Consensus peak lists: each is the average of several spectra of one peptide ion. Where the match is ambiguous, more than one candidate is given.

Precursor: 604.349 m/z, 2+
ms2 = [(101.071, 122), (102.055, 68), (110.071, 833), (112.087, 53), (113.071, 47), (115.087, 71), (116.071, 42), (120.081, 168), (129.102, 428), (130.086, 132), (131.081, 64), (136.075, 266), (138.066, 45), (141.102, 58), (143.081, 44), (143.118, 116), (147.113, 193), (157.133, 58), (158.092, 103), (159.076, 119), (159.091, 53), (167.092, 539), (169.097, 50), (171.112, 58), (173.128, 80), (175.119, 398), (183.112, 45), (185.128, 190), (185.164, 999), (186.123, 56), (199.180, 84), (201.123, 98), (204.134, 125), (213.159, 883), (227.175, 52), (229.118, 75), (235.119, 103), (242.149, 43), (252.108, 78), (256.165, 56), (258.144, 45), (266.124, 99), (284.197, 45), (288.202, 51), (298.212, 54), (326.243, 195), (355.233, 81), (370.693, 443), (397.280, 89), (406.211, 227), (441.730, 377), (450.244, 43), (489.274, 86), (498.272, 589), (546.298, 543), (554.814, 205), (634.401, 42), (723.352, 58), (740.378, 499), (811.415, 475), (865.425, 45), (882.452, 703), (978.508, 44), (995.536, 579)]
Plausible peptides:
- VIIAAH(cam)GNSLR [99%]
Modified residues: carbamidomethylation on H6
Matched intensity: 75%
Bond coverage: 9 of 10
Source protein: 2,3-bisphosphoglycerate-dependent phosphoglycerate mutase (gpmA, P62707)
Position in protein: 179-189
Species: Escherichia coli
Stretches of unproven order: N8-S9
Peak labels: 175.119 is y1 | 288.202 is y2 | 489.274 is y4 | 546.298 is y5 | 740.378 is y6 | 370.693 is y6^2 | 811.415 is y7 | 406.211 is y7^2 | 882.452 is y8 | 441.730 is y8^2 | 995.536 is y9 | 498.272 is y9^2 | 554.814 is y10^2 | 213.159 is b2 | 326.243 is b3 | 397.280 is b4 | 158.092 is y1-17 | 723.352 is y6-17 | 865.425 is y8-17 | 978.508 is y9-17 | 185.164 is a2 | 115.087 is internal-AA-28 | 143.081 is internal-AA | 157.133 is internal-IA-28 | 173.128 is internal-SL-28 | 183.112 is internal-SL-18 | 185.128 is internal-IA | 199.180 is internal-II-28 | 201.123 is internal-SL | 227.175 is internal-II | 252.108 is internal-H(cam)G | 256.165 is internal-IAA | 266.124 is internal-AH(cam) | 298.212 is internal-IIA | 450.244 is internal-IAAH(cam) | 110.071 is imm. H | 112.087 is imm. R-17

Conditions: The material is from Escherichia coli. The peptide ions were fragmented by HCD.